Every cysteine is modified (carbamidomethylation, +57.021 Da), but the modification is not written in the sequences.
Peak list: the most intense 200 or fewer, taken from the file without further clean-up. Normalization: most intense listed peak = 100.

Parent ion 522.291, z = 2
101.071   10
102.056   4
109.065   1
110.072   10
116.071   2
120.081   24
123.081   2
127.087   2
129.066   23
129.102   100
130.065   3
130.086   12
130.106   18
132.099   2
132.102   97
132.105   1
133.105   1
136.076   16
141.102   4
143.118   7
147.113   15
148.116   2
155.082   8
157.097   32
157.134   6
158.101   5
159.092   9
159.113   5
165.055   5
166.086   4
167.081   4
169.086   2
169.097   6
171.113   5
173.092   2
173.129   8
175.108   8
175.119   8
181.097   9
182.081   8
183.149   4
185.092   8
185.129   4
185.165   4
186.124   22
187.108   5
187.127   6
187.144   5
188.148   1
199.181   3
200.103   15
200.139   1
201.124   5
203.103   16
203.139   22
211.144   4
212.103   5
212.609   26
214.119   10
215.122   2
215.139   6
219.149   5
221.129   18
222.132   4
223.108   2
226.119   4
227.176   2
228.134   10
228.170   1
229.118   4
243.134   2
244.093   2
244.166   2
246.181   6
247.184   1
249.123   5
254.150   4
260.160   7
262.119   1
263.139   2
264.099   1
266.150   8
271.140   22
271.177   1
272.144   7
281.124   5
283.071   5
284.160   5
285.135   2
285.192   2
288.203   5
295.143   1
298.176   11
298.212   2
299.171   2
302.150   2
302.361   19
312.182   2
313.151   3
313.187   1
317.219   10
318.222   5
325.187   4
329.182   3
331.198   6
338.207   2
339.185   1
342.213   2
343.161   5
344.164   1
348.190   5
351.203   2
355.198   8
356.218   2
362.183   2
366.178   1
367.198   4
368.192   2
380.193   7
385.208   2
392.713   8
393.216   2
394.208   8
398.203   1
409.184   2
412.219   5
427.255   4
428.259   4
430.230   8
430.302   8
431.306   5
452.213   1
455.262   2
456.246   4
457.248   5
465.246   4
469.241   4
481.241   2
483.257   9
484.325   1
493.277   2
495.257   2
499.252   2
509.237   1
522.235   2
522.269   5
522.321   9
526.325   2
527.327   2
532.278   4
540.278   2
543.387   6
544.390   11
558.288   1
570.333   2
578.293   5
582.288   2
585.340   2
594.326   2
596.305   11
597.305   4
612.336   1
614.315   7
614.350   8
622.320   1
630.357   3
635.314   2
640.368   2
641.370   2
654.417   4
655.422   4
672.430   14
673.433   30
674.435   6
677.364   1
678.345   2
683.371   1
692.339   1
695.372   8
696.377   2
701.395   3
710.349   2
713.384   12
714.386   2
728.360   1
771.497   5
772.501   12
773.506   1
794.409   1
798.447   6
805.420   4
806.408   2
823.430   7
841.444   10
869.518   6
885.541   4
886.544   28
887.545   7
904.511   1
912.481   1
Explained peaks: 132.102: y1+, 133.105: y1+ isotope, 175.108: a2+, 185.092: b2-H2O+, 185.129: y2-H2O+, 200.103: int. AGA, 203.103: b2+, 203.139: y2+, 228.134: int. VAG, 260.160: y3+, 266.150: int. PSV-H2O, 284.160: int. PSV, 298.176: b3-H2O+, 299.171: int. VAGA, 313.187: y4-H2O+, 325.187: int. INP, 329.182: int. TIN, 331.198: y4+, 355.198: int. PSVA, 398.203: int. NPSV, 412.219: b4-H2O+, 430.230: b4+, 483.257: int. PSVAGA, 596.305: b6-H2O+, 597.305: b6-H2O+ isotope, 614.315: b6+, 614.350: y7+, 695.372: b7-H2O+, 696.377: b7-H2O+ isotope, 713.384: b7+, 714.386: b7+ isotope, 823.430: b9-H2O+, 841.444: b9+, 912.481: b10+
Peptide candidates:
* TTINPSVAGAL (prob. 0.99)
Mods: none
Chemical formula: C45H78N12O16
Cleavages seen: 7 of 10
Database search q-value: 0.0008
Neutral mass: 1042.567 Da
Termini: one end was not made by the enzyme

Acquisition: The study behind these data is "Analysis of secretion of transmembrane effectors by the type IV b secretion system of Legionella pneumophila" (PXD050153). The sample was sourced from Legionella pneumophila. Digest: trypsin. The mass spectrometer used was Q Exactive, with HCD as the fragmentation method.